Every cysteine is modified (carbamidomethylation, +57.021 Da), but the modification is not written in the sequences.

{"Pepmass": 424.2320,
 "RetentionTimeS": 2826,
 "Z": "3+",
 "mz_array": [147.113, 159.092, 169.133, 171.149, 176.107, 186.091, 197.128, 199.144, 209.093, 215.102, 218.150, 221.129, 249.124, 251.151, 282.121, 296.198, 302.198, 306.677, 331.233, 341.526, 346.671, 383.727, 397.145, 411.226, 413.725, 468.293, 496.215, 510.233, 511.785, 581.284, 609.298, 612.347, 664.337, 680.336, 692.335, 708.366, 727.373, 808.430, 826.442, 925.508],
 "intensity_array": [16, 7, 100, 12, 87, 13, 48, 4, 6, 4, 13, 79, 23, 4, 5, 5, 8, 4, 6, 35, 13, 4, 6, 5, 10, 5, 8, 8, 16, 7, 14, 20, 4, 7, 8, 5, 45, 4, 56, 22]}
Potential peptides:
- FTPVVDGSHIAK (prob. 0.99)
Matched intensity: 73%
Bond coverage: 9 of 11
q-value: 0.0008
Source protein: Carboxylic ester hydrolase (RvY_03940-1, A0A1D1UT99)
Protein positions: 304-315
Protein's organism: Ramazzottius varieornatus
Measured neutral mass: 1269.674 Da
Residues the ladder does not order: F1-T2, G7-S8
Fragment ions:
y1: 147.113
y2: 218.150
y3: 331.233
y4: 468.293
y6: 612.347
y6++: 306.677
y7: 727.373
y8: 826.442
y8++: 413.725
y9: 925.508
y10++: 511.785
y10+++: 341.526
b2: 249.124
y8-H2O: 808.430
a2: 221.129
int(PV-CO): 169.133
int(VV-CO): 171.149
int(PV): 197.128
int(VV): 199.144
int(VD): 215.102
int(HI): 251.151
int(GSH): 282.121
int(PVV): 296.198
int(DGSH): 397.145
int(PVVD): 411.226

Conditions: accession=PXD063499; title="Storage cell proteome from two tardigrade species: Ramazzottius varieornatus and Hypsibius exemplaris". The study covers Ramazzottius varieornatus and Hypsibius exemplaris. The proteins were cleaved with trypsin. The peptide ions were fragmented by HCD; the mass spectrometer was Orbitrap Exploris 480.